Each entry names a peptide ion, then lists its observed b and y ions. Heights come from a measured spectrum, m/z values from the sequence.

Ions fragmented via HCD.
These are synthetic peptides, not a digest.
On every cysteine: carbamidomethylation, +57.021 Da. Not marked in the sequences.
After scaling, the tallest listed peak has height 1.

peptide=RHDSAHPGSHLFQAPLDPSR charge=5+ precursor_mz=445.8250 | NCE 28
(175.119 | 0.09) [y1]
(180.106 | 0.25) [y3 2+]
(237.619 | 0.03) [y4 2+]
(262.151 | 0.13) [y2]
(294.167 | 0.01) [b2]
(342.687 | 0.04) [y6 2+]
(352.665 | 0.09) [b6 2+]
(359.204 | 1.00) [y3]
(361.501 | 0.03) [b10 3+]
(399.195 | 0.07) [b11 3+]
(409.194 | 0.02) [b3]
(429.702 | 0.01) [b8 2+]
(448.218 | 0.11) [b12 3+]
(474.231 | 0.26) [y4]
(490.904 | 0.98) [b13 3+]
(514.583 | 0.74) [b14 3+]
(541.747 | 0.18) [b10 2+]
(546.934 | 0.02) [b15 3+]
(567.263 | 0.03) [b5]
(587.315 | 0.06) [y5]
(598.289 | 0.14) [b11 2+]
(671.824 | 0.16) [b12 2+]
(684.357 | 0.03) [y12 2+]
(684.367 | 0.03) [y6]
(704.322 | 0.06) [b6]
(735.853 | 0.10) [b13 2+]
(771.371 | 0.11) [b14 2+]

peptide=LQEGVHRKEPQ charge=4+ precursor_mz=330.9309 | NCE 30
(147.076 | 0.42) [y1]
(242.150 | 0.29) [b2]
(244.129 | 1.00) [y2]
(359.865 | 0.03) [b9 3+]
(371.193 | 0.13) [b3]
(397.717 | 0.71) [y6 2+]
(410.725 | 0.10) [b7 2+]
(428.214 | 0.04) [b4]
(447.251 | 0.05) [y7 2+]
(475.762 | 0.55) [y8 2+]
(540.283 | 0.16) [y9 2+]
(657.368 | 0.09) [y5]
(794.427 | 0.08) [y6]

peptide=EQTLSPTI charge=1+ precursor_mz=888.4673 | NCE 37
(132.102 | 0.06) [y1]
(233.150 | 0.75) [y2]
(258.108 | 0.80) [b2]
(330.202 | 1.00) [y3]
(359.156 | 0.54) [b3]
(417.234 | 0.21) [y4]
(559.272 | 0.03) [b5]

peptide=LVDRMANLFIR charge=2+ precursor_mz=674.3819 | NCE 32
(175.119 | 1.00) [y1]
(213.160 | 0.26) [b2]
(484.288 | 0.17) [b4]
(510.792 | 0.81) [y8 2+]
(733.436 | 0.13) [y6]
(800.408 | 0.14) [b7]
(864.476 | 0.29) [y7]
(913.492 | 0.24) [b8]
(1060.561 | 0.38) [b9]
(1173.645 | 0.25) [b10]

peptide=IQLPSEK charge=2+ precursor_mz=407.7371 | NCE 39
(147.113 | 0.23) [y1]
(230.624 | 0.05) [y4 2+]
(242.150 | 0.29) [b2]
(276.155 | 0.23) [y2]
(355.234 | 0.01) [b3]
(363.187 | 0.39) [y3]
(460.240 | 1.00) [y4]
(573.324 | 0.16) [y5]
(701.383 | 0.03) [y6]

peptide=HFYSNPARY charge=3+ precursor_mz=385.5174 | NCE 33
(182.081 | 0.41) [y1]
(253.640 | 0.42) [y4 2+]
(285.135 | 0.79) [b2]
(338.182 | 0.15) [y2]
(409.219 | 0.55) [y3]
(448.198 | 0.23) [b3]
(506.272 | 1.00) [y4]
(535.230 | 0.09) [b4]

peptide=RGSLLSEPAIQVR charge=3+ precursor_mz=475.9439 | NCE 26
(175.119 | 0.03) [y1]
(258.169 | 0.02) [y4 2+]
(264.169 | 0.02) [b5 2+]
(274.187 | 0.04) [y2]
(293.687 | 0.01) [y5 2+]
(301.162 | 0.01) [b3]
(307.685 | 0.02) [b6 2+]
(342.214 | 0.93) [y6 2+]
(372.206 | 0.01) [b7 2+]
(402.246 | 0.14) [y3]
(414.246 | 0.25) [b4]
(420.732 | 0.01) [b8 2+]
(515.330 | 0.26) [y4]
(527.330 | 0.34) [b5]
(586.367 | 0.30) [y5]
(614.362 | 0.23) [b6]
(683.420 | 1.00) [y6]
(743.405 | 0.62) [b7]
(812.462 | 0.03) [y7]
(899.495 | 0.05) [y8]
(911.495 | 0.04) [b9]

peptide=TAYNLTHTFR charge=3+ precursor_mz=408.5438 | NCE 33
(173.092 | 0.45) [b2]
(175.119 | 0.46) [y1]
(280.651 | 0.20) [y4 2+]
(322.187 | 0.20) [y2]
(331.174 | 0.15) [y5 2+]
(387.716 | 0.27) [y6 2+]
(423.235 | 0.43) [y3]
(444.738 | 0.32) [y7 2+]
(526.270 | 0.38) [y8 2+]
(560.294 | 0.88) [y4]
(561.788 | 0.09) [y9 2+]
(661.342 | 1.00) [y5]
(774.426 | 0.50) [y6]
(888.469 | 0.44) [y7]

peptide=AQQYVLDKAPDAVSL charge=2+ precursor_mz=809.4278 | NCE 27
(132.102 | 0.13) [y1]
(200.103 | 0.69) [b2]
(219.134 | 1.00) [y2]
(318.202 | 0.11) [y3]
(328.162 | 0.77) [b3]
(389.239 | 0.02) [y4]
(473.753 | 0.01) [b8 2+]
(491.225 | 0.48) [b4]
(509.272 | 0.05) [b9 2+]
(557.798 | 0.01) [b10 2+]
(590.293 | 0.44) [b5]
(601.319 | 0.45) [y6]
(615.312 | 0.27) [b11 2+]
(650.830 | 0.49) [b12 2+]
(672.356 | 0.15) [y7]
(700.364 | 0.12) [b13 2+]
(703.377 | 0.17) [b6]
(709.880 | 0.02) [y13 2+]
(743.880 | 0.06) [b14 2+]
(773.909 | 0.01) [y14 2+]
(800.451 | 0.17) [y8]
(818.404 | 0.13) [b7]
(915.478 | 0.31) [y9]
(946.499 | 0.06) [b8]
(1017.536 | 0.46) [b9]
(1028.562 | 0.50) [y10]
(1114.589 | 0.01) [b10]
(1127.631 | 0.31) [y11]
(1229.616 | 0.07) [b11]
(1290.694 | 0.25) [y12]
(1300.653 | 0.29) [b12]
(1399.722 | 0.21) [b13]
(1418.753 | 0.13) [y13]
(1486.754 | 0.01) [b14]

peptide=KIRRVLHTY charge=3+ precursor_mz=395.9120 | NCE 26
(182.081 | 0.19) [y1]
(277.698 | 0.01) [b4 2+]
(283.129 | 0.23) [y2]
(327.232 | 0.01) [b5 2+]
(383.774 | 0.02) [b6 2+]
(398.287 | 0.01) [b3]
(420.188 | 0.01) [y3]
(452.304 | 1.00) [b7 2+]
(502.827 | 0.24) [b8 2+]
(529.317 | 0.01) [y8 2+]
(766.541 | 0.01) [b6]